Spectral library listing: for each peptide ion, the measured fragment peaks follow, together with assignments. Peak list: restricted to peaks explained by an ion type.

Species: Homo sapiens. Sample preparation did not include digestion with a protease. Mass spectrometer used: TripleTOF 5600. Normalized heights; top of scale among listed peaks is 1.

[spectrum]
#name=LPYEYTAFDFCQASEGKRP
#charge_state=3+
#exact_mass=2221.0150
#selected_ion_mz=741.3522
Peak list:
120.080 1.000 (F immonium)
136.074 0.241 (Y immonium)
390.161 0.419 (int. PYE)
457.291 0.335 (y4)
569.306 0.258 (y5-NH3)
586.327 0.345 (y5)
673.366 0.672 (y6)
744.411 0.548 (y7)
872.453 0.341 (y8)
975.470 0.545 (y9)
1100.480 0.599 (b9)
1105.516 0.317 (y10-NH3)
1122.532 0.514 (y10)
1237.568 0.280 (y11)
1384.641 0.574 (y12)
1455.655 0.240 (y13)
Probability correct: 99%